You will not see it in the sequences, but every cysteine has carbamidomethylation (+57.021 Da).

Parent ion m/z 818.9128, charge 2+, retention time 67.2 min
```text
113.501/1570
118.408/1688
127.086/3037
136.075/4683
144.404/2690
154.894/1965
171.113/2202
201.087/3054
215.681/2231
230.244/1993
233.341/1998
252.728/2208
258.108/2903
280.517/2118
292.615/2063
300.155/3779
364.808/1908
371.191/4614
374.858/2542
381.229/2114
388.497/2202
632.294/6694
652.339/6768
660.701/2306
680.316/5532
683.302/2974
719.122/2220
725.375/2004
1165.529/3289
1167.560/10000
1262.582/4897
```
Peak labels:
- 171.113: b2+
- 258.108: int GEA
- 300.155: b3+
- 371.191: b4+
- 683.302: y6+
- 1167.560: y11+
Assignment: LGEAVGSVLQSCTTSK (probable, 90%)
Chemical formula: C67H117N19O26S; Calculated monoisotopic mass: 1635.8138 Da; Matched intensity: 26%; Backbone bonds with an ion: 5 of 15; Source protein: D-3-phosphoglycerate dehydrogenase (PHGDH, A0A671YUI3); Residues: 335-350; Organism: Sparus aurata

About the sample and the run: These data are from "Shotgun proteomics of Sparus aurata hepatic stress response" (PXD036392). The biological material was derived from Sparus aurata. Recorded for this sample: material: liver; trial: net handling; time: 45 days. The proteins underwent trypsin digestion. Spectra were acquired on Q Exactive.